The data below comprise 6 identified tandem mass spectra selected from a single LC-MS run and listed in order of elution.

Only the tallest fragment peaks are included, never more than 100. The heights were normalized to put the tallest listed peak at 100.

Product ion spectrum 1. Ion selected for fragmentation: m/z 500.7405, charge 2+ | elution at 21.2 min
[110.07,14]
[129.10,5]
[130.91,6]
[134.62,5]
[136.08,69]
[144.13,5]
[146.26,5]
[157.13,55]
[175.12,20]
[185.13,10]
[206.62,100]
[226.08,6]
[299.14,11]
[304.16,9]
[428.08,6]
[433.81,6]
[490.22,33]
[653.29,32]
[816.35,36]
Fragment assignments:
136.08 → immonium Y
157.13 → a(2)
175.12 → y(1)
185.13 → b(2)
304.16 → y(2)
490.22 → y(4)
653.29 → y(5)
816.35 → y(6)
Peptide: ALYYGEER, firm
Error: +0.3 ppm
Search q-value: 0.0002
Protein: Phosphoenolpyruvate carboxykinase [GTP] (pckG, Q8U410)
Location: 62-69

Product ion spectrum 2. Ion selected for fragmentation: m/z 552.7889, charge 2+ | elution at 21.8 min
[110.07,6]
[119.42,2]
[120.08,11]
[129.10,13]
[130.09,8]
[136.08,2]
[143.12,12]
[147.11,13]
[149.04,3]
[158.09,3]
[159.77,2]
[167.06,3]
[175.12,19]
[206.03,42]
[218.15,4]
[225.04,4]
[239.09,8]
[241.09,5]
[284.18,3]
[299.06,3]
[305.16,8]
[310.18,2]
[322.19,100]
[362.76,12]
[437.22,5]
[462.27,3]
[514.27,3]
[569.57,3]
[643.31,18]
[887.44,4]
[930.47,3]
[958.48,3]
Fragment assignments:
120.08 → immonium F
129.10 → y(1)-H2O
130.09 → y(1)-NH3
147.11 → y(1)
218.15 → y(2)
462.27 → y(4)
514.27 → b(4)
643.31 → b(5)
887.44 → b(7)
930.47 → y(8)-H2O
958.48 → b(8)
Peptide: RLDEEPFAK, firm
Error: +1.9 ppm
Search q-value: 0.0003
Protein: DUF1464 domain-containing protein (PF1187, Q8U1L9)
Location: 238-246

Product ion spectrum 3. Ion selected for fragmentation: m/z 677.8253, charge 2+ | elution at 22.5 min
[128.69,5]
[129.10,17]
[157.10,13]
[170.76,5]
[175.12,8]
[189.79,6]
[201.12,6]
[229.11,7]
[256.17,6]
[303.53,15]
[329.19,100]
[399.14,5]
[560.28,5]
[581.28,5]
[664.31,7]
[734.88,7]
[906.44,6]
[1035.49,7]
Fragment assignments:
129.10 → a(2)
157.10 → b(2)
175.12 → y(1)
256.17 → b(3)
329.19 → y(3)
581.28 → y(5)
906.44 → y(8)-CH4SO
1035.49 → y(9)-CH4SO
Peptide: GVVEEIM(+15.99)HDPGR, good
Error: +1.0 ppm
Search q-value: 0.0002
Protein: Large ribosomal subunit protein uL2 (rpl2, Q8U001)
Location: 43-54

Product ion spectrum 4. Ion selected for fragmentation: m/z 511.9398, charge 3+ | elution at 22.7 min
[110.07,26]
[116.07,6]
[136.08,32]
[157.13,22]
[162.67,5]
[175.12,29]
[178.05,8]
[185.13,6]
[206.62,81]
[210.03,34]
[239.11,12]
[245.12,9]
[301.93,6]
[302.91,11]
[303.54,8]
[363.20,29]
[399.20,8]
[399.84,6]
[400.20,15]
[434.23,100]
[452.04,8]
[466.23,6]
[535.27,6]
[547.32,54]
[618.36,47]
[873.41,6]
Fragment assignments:
110.07 → immonium H
136.08 → immonium Y
157.13 → internal-AI-CO
175.12 → y(1)
185.13 → internal-AI
239.11 → internal-HT
245.12 → y(2)-NH3
363.20 → y(3)
399.20 → b(7)-H2O^2
400.20 → b(3)
434.23 → y(4)
547.32 → y(5)
618.36 → y(6)
Peptide: YVHTLNSTAIATSR, good
Error: +1.9 ppm
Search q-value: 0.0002
Protein: Serine--tRNA ligase (serS, Q8U1K2)
Location: 399-412

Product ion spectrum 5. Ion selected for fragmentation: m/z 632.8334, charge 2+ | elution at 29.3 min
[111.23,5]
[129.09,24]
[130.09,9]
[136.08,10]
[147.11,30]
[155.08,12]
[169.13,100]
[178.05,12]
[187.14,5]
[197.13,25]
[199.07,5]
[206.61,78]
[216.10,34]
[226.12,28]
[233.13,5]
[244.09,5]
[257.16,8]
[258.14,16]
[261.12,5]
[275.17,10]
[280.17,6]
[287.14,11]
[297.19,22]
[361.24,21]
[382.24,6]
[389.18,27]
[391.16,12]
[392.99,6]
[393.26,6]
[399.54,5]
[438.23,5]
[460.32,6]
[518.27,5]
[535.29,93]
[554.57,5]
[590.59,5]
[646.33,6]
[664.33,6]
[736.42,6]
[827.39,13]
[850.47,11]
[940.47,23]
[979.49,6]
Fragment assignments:
130.09 → y(1)-NH3
136.08 → immonium Y
147.11 → y(1)
226.12 → b(3)
257.16 → y(2)-H2O
258.14 → y(2)-NH3
275.17 → y(2)
389.18 → internal-PYQ
535.29 → y(4)
646.33 → y(5)-H2O
664.33 → y(5)
827.39 → y(6)
940.47 → y(7)
Peptide: AGPVLYEPYQK, firm
Error: +1.8 ppm
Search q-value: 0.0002

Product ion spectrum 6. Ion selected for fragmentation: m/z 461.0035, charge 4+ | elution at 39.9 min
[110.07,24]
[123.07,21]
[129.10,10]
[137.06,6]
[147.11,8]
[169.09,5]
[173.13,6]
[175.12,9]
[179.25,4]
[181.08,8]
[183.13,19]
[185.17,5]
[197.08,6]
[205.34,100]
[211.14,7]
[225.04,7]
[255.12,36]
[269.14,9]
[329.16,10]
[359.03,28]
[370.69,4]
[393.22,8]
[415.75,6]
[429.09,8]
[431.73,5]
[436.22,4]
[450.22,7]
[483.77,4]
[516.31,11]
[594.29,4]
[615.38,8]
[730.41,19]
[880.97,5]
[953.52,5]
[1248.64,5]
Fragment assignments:
110.07 → immonium H
175.12 → y(1)
211.14 → b(2)
483.77 → y(8)^2
516.31 → y(4)
615.38 → y(5)
730.41 → y(6)
Peptide: LPLGHDLEHVDVELVR, good
Error: +0.3 ppm
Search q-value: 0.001
Protein: Toprim domain-containing protein (PF1867, Q8TZW0)
Location: 91-106

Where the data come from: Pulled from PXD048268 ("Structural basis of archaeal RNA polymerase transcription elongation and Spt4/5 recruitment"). Sample: Pyrococcus furiosus. His-tag pulldown on MagneHis beads from lysed cells, acetone precipitation, SDS-PAGE with 23 gel slices, in-gel trypsin digestion, C18 nanoLC, Q Exactive HF DDA Top30; Mascot-merged results per lane. Recorded for this sample: strain: HisOnly; material: His-tag affinity eluate from cell lysate; genotype: plasmid expressing 6xHis-tag only; treatment: pulldown bait: His-tag only (control); time: 12 hours growth; medium: half-strength SME with yeast extract, peptone, pyruvate; setting: 95 °C, anaerobic. The protein sample was treated with trypsin for digestion. Mass spectrometer used: Q Exactive HF.